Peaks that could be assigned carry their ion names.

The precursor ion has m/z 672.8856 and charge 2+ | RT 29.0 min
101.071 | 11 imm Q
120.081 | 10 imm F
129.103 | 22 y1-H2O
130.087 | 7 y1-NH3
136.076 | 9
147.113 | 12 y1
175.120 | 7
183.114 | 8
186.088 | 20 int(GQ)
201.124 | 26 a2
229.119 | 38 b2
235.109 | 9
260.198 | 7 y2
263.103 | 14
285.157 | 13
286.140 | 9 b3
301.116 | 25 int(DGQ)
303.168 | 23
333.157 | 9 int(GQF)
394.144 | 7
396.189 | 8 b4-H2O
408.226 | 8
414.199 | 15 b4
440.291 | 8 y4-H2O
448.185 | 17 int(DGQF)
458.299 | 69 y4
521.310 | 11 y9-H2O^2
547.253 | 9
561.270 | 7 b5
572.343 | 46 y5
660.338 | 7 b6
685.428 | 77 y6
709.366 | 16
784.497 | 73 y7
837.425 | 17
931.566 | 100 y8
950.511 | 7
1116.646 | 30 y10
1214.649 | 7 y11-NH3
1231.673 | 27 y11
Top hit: IDGQFVINPTIK
Probability: 99%
Mods: none
Chemical formula: C62H101N15O18
Calculated monoisotopic mass: 1343.7449 Da
Mass error: +8.7 ppm
Bonds covered: 10 of 11
Protein: Polyribonucleotide nucleotidyltransferase (pnp, Q72ER6)
Measured neutral mass: 1343.757 Da

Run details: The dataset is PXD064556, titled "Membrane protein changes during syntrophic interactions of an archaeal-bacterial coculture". Organisms in this study: Nitratidesulfovibrio vulgaris str. Hildenborough and Methanococcus maripaludis S2. Conditions of this sample: material: whole cells; medium: CCMA medium, anaerobic, 37 °C; time: stationary phase. The protease here was trypsin. Mass spectrometer Orbitrap Exploris 480, fragmentation HCD.